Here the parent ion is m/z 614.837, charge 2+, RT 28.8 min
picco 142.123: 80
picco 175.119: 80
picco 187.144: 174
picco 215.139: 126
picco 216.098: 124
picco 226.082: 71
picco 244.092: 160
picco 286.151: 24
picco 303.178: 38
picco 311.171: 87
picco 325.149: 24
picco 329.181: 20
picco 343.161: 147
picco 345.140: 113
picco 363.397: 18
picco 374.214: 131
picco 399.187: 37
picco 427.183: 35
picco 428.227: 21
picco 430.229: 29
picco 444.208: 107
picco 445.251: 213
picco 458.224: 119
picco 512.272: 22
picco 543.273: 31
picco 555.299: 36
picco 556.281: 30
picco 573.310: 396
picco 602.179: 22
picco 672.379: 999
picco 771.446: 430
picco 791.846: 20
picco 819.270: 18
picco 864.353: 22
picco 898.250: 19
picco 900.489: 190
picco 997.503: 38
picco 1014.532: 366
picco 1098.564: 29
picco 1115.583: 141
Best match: ITNEVVQAAQR (0.99)
PTMs: none; Matched intensity: 92%; Bond coverage: 10 of 10; Species: Candidatus Thiodictyon
Marked peaks:
175.119 y1
303.178 y2
374.214 y3
445.251 y4
573.310 y5
672.379 y6
771.446 y7
900.489 y8
1014.532 y9
1115.583 y10
215.139 b2
329.181 b3
458.224 b4
286.151 y2-NH3
428.227 y4-NH3
556.281 y5-NH3
997.503 y9-NH3
311.171 b3-H2O
187.144 a2
430.229 a4
216.098 int TN
226.082 int NE-H2O
244.092 int NE
325.149 int NEV-H2O
343.161 int NEV
345.140 int TNE
444.208 int TNEV

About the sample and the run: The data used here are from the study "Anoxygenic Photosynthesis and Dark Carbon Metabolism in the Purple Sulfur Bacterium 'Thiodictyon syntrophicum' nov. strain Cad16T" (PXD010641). The biological source of the sample is Candidatus Thiodictyon syntrophicum str. Cad16. Sample conditions: strain: Cad16T; genome: GCA_002813775.1; material: cells from in situ dialysis bag culture; medium: autotrophic Pfennig's medium II; setting: Lake Cadagno chemocline, in situ. Protease: trypsin. Measured on Q Exactive (HCD).